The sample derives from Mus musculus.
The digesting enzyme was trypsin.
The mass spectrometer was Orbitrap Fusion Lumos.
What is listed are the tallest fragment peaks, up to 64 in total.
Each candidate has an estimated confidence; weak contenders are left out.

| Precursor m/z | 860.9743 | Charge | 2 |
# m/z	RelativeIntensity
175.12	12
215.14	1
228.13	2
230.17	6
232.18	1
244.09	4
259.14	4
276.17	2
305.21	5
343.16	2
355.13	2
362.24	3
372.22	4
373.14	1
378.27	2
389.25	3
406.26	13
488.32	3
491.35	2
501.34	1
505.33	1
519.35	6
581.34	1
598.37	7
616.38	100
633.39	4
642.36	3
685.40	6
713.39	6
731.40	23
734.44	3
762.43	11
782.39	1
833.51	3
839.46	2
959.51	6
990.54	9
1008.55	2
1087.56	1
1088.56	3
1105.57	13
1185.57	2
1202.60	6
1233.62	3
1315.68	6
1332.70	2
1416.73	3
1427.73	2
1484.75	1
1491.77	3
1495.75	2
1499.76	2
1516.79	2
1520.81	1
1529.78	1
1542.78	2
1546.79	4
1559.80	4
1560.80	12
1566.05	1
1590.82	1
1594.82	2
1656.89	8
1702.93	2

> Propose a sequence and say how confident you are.
(tmtpro)-TINEVEN(deam)QVLTR (0.99)

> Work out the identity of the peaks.
175.12: y1
276.17: y2
389.25: y3
488.32: y4
616.38: y5
731.40: y6
959.51: y8
1088.56: y9
1202.60: y10
1315.68: y11
406.26: b1
519.35: b2
633.39: b3
762.43: b4
990.54: b6
1105.57: b7
1233.62: b8
1332.70: b9
259.14: y2-NH3
372.22: y3-NH3
598.37: y5-H2O
713.39: y6-H2O
1185.57: y10-NH3
501.34: b2-H2O
1087.56: b7-H2O
378.27: a1
491.35: a2
734.44: a4
215.14: internal LT
228.13: internal IN
244.09: internal NE
343.16: internal NEV
355.13: internal EN(deam)Q-H2O
373.14: internal EN(deam)Q
305.21: whole tag

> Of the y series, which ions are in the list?
y1, y2, y3, y4, y5, y6, y8, y9, y10 and y11.

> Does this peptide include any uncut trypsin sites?
No missed cleavages.